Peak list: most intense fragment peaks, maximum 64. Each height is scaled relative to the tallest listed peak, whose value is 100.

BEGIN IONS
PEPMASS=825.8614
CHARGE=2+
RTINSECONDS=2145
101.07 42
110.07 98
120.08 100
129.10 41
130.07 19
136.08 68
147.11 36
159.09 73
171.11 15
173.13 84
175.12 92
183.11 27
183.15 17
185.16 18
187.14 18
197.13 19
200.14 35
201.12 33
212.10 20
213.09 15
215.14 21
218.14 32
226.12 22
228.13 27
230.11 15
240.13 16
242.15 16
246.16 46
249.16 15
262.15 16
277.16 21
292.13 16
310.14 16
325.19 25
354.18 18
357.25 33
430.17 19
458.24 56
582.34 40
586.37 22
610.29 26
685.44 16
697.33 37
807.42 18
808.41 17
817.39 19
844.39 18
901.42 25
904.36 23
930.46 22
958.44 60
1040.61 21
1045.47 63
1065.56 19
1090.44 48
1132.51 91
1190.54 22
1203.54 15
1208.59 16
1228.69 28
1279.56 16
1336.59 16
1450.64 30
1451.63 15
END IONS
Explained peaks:
- y1, 175.12
- immonium W, 159.09
- y4, 458.24
- y9, 1090.44
- y2, 246.16
- immonium Q, 101.07
- y8, 904.36
- b4-H2O, 430.17
- y10, 1203.54
Sequence: SMQTLWESDDPDAR
Confidence: 0.85
Close rivals: -
Modified residues: none
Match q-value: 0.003
Measured neutral mass: 1649.708 Da
Residues the ladder does not order: S1-T4, E7-D10, P11-D12

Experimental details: The protein sample was treated with trypsin for digestion. Instrument of acquisition: Q Exactive.